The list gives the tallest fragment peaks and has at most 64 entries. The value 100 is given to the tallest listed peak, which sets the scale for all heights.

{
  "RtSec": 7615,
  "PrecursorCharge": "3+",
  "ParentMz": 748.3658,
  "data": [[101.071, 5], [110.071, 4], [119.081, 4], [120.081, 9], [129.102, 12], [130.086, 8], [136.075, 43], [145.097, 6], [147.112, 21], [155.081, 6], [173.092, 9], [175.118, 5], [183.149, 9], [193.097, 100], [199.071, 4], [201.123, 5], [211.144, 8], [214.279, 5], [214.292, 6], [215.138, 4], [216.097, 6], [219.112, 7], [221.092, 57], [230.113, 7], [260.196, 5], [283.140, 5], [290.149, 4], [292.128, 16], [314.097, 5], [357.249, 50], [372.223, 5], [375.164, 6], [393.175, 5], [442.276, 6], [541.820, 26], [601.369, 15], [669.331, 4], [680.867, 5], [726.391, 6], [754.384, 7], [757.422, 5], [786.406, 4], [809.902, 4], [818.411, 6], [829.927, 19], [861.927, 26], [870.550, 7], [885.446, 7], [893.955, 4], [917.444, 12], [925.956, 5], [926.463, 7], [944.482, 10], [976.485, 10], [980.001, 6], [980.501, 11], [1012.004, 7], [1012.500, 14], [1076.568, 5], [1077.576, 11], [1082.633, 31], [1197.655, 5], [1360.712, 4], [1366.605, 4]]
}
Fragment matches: 147.112 y1, 260.196 y2, 357.249 y3, 601.369 y5, 870.550 y7, 1082.633 y9, 541.820 y9^2, 1197.655 y10, 1360.712 y11, 680.867 y11^2, 754.384 y12^2, 818.411 y13^2, 861.927 y14^2, 925.956 y15^2, 976.485 y16^2, 1012.004 y17^2, 221.092 b2, 292.128 b3, 393.175 b4, 129.102 y1-H2O, 130.086 y1-NH3, 809.902 y13-NH3^2, 829.927 y14-CH4SO^2, 893.955 y15-CH4SO^2, 917.444 y15-NH3^2, 944.482 y16-CH4SO^2, 980.001 y17-CH4SO^2, 375.164 b4-H2O, 193.097 a2, 145.097 internal-AT-CO, 155.081 internal-AT-H2O, 173.092 internal-AT, 183.149 internal-IP-CO, 211.144 internal-IP, 216.097 internal-QS, 230.113 internal-TQ, 726.391 internal-PDRIPF, 101.071 immonium Q, 120.081 immonium F, 136.075 immonium Y, 926.463 y15^2 isotope, 980.501 y17-CH4SO^2 isotope, 1012.500 y17^2 isotope
Candidates:
1) GYATQSQM(ox)YDPDRIPFPLK (secure)
Chemical formula: C101H151N25O31S | Theoretical neutral mass: 2242.0729 Da | Error: +1.2 ppm | Matched intensity: 85% | Neutral mass: 2242.076 Da | Residues the ladder does not order: G1-Y2, P11-D12, R13-I14, P15-F16

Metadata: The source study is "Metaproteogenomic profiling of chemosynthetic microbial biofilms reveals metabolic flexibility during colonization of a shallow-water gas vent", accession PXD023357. Experimental condition: organism: microbial mat metagenome (Epsilon- and Gammaproteobacteria); material: filamentous microbial biofilm; setting: shallow-water marine gas vent, about 3 m depth; extract: total protein, Laemmli buffer and urea, in-gel trypsin digest; method: label-free nanoLC-MS/MS, C18, Q Exactive HF, data-dependent acquisition. Proteins were digested with trypsin.